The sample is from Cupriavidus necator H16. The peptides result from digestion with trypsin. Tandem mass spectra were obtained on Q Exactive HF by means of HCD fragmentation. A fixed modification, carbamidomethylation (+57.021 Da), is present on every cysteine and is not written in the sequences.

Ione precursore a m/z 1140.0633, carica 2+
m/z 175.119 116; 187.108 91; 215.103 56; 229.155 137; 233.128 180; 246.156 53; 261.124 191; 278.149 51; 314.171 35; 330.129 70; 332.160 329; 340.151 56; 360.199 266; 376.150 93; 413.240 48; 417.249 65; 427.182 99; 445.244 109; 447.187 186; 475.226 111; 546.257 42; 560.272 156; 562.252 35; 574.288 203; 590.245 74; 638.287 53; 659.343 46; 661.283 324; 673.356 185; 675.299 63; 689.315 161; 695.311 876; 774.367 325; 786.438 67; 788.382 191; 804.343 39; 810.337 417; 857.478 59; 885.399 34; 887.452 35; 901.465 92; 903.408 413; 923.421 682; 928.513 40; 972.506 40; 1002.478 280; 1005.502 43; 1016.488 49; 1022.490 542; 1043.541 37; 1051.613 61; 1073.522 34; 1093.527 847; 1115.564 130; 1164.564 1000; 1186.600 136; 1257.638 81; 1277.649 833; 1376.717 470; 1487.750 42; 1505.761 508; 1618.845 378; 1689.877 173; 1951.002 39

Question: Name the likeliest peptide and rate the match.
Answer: DVDPYALEVLAAVLN[+0.9840]GYDNAR, probability 99%

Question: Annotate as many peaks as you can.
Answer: 175.119 (y1) | 187.108 (a2) | 215.103 (b2) | 233.128 (int. PY-CO) | 246.156 (y2) | 261.124 (int. PY) | 314.171 (int. ALE) | 330.129 (b3) | 332.160 (int. PYA) | 360.199 (y3) | 376.150 (int. DPY) | 413.240 (int. ALEV) | 427.182 (b4) | 445.244 (int. PYAL) | 447.187 (int. DPYA) | 475.226 (y4) | 562.252 (a5) | 574.288 (int. PYALE) | 590.245 (b5) | 638.287 (y5) | 661.283 (b6) | 673.356 (int. PYALEV) | 695.311 (y6) | 774.367 (b7) | 810.337 (y7) | 885.399 (b8-H2O) | 903.408 (b8) | 923.421 (y8) | 1002.478 (b9) | 1022.490 (y9) | 1093.527 (y10) | 1115.564 (b10) | 1164.564 (y11) | 1186.600 (b11) | 1257.638 (b12) | 1277.649 (y12) | 1376.717 (y13) | 1487.750 (y14-H2O) | 1505.761 (y14) | 1618.845 (y15) | 1689.877 (y16)

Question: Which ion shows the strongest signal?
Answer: That peak, m/z 1164.564, is y11: the last 11 residues (AAVLNGYDNAR), charge 1+.

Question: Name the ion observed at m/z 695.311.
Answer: That's y6 at m/z 695.311, in other words the last 6 residues (GYDNAR), charge 1+.

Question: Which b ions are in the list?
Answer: b2, b3, b4, b5, b6, b7, b8, b9, b10, b11 and b12.